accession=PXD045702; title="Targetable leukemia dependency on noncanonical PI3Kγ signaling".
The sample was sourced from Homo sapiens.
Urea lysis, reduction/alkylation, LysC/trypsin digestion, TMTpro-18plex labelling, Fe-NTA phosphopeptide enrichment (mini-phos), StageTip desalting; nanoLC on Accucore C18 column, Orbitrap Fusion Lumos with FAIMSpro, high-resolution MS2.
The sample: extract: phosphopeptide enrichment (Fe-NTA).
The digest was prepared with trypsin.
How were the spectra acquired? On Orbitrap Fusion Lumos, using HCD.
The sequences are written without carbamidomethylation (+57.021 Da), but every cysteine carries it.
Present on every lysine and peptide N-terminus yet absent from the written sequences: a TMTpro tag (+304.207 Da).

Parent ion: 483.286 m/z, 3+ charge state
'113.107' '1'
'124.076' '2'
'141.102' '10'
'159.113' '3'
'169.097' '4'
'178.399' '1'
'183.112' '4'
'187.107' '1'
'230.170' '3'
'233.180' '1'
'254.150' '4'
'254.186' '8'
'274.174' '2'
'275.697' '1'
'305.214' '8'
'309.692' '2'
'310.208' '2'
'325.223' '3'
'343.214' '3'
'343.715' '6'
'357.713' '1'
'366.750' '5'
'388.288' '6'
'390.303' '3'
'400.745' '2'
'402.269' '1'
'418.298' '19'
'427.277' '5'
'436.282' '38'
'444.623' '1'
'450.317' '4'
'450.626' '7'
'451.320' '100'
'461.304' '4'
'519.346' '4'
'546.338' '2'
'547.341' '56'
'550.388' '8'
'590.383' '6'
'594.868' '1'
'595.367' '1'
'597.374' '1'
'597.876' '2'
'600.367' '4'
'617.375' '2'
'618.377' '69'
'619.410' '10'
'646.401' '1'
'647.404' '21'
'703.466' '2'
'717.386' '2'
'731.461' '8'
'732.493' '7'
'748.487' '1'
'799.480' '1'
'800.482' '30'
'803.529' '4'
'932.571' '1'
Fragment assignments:
ion	m/z
y1	451.320
b3	618.377
b2	547.341
b5-H3PO4	800.482
b1	418.298
y3-H3PO4	619.410
b4	731.461
y2	550.388
whole tag	305.214
y4-H3PO4	732.493
precursor-H3PO4^3+	450.626
a3	590.383
y4-H3PO4^2+	366.750
b3-H2O	600.367
a2	519.346
y5-H3PO4	803.529
a1	390.303
a4	703.466
y3-H3PO4^2+	310.208
y3	717.386
y6-H3PO4	932.571
y2^2+	275.697
y5-H3PO4^2+	402.269
Candidate peptides:
1) LEALS[+79.9663]VK - very high, 99%
Modifications: phosphorylation on S5
Bonds covered: 6 of 6
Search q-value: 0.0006
Observed mass: 1446.836 Da